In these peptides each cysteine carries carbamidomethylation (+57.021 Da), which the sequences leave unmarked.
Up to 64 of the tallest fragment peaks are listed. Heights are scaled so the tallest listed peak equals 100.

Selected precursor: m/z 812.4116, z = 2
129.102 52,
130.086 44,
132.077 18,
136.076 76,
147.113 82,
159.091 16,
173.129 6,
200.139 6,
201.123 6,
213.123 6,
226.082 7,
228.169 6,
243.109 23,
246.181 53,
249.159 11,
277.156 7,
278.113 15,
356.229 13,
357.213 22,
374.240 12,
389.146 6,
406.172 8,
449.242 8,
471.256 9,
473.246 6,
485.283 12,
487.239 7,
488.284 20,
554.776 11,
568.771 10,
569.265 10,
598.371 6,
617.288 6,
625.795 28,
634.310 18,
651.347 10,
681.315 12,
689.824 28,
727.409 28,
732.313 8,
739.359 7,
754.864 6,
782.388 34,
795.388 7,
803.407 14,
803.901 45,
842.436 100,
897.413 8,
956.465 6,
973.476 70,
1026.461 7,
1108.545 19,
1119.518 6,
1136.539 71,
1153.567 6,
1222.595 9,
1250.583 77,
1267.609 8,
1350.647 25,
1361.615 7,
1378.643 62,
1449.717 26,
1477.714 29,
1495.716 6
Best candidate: LSQRLEDMYNQVK (near certain)
Molecular formula: C69H114N20O23S; Theoretical neutral mass: 1622.8086 Da; Precursor error: +0.0 ppm; Bonds covered: 10 of 12; Source protein: Apolipoprotein A-I (LOC127362115, A0A8P4GDQ8); Position in protein: 66-78; Termini: one end was not made by the enzyme; Stretches of unproven order: L1-S2, Q3-R4
Annotated peaks:
  129.102 y(1)-H2O
  130.086 y(1)-NH3
  136.076 imm. Y
  147.113 y(1)
  173.129 a(2)
  201.123 b(2)
  228.169 y(2)-H2O
  243.109 internal NQ
  246.181 y(2)
  278.113 internal YN
  356.229 y(3)-H2O
  357.213 y(3)-NH3
  374.240 y(3)
  406.172 internal YNQ
  471.256 y(4)-NH3
  485.283 b(4)
  487.239 b(8)^2
  488.284 y(4)
  568.771 b(9)^2
  598.371 b(5)
  617.288 b(10)-NH3^2
  625.795 b(10)^2
  651.347 y(5)
  681.315 b(11)-NH3^2
  689.824 b(11)^2
  727.409 b(6)
  739.359 b(12)^2
  782.388 y(6)
  803.407 precursor-H2O^2
  803.901 precursor-NH3^2
  842.436 b(7)
  897.413 y(7)
  973.476 b(8)
  1026.461 y(8)
  1108.545 a(9)
  1119.518 b(9)-NH3
  1136.539 b(9)
  1222.595 a(10)
  1250.583 b(10)
  1350.647 a(11)
  1361.615 b(11)-NH3
  1378.643 b(11)
  1449.717 a(12)
  1477.714 b(12)

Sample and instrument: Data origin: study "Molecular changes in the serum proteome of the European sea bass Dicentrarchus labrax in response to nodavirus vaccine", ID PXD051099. The sample under study is from Dicentrarchus labrax. Experimental condition: material: blood serum. Cleaved with trypsin. These spectra were measured on Orbitrap Exploris 480.